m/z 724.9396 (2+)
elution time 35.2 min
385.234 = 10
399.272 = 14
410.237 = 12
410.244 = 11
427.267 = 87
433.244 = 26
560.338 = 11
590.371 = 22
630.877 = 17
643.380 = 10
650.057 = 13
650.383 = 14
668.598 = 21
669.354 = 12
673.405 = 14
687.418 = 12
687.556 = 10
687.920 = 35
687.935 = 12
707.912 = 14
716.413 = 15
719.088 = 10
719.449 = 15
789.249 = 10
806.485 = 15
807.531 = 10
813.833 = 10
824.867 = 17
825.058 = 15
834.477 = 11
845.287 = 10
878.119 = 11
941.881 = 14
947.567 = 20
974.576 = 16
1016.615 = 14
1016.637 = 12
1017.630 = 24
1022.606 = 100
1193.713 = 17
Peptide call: KQGIPGPKPLPFLG
Match confidence: fairly confident, 90%
PTMs: none
Molecular formula: C70H113N17O16
Calculated mass: 1447.8551 Da
Precursor mass error: +6.6 ppm
Residues whose order the peaks leave open: K1-I4, P5-K8, P9-L10, P11-F12
Peak labels:
385.234 = 10 unassigned
399.272 = 14 a(4)
410.237 = 12 b(4)-NH3
410.244 = 11 unassigned
427.267 = 87 b(4)
433.244 = 26 y(4)
560.338 = 11 unassigned
590.371 = 22 unassigned
630.877 = 17 b(12)++
643.380 = 10 y(6)
650.057 = 13 unassigned
650.383 = 14 unassigned
668.598 = 21 unassigned
669.354 = 12 unassigned
673.405 = 14 unassigned
687.418 = 12 b(13)++
687.556 = 10 unassigned
687.920 = 35 unassigned
687.935 = 12 unassigned
707.912 = 14 unassigned
716.413 = 15 p-NH3++
719.088 = 10 unassigned
719.449 = 15 unassigned
789.249 = 10 unassigned
806.485 = 15 b(8)
807.531 = 10 unassigned
813.833 = 10 unassigned
824.867 = 17 unassigned
825.058 = 15 unassigned
834.477 = 11 unassigned
845.287 = 10 unassigned
878.119 = 11 unassigned
941.881 = 14 unassigned
947.567 = 20 unassigned
974.576 = 16 unassigned
1016.615 = 14 b(10)
1016.637 = 12 unassigned
1017.630 = 24 unassigned
1022.606 = 100 y(10)
1193.713 = 17 unassigned

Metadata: Sample: Mus musculus. The sample: material: liver; extract: endogenous peptide extract. The samples were not digested with a protease. Mass spectrometer used: timsTOF HT.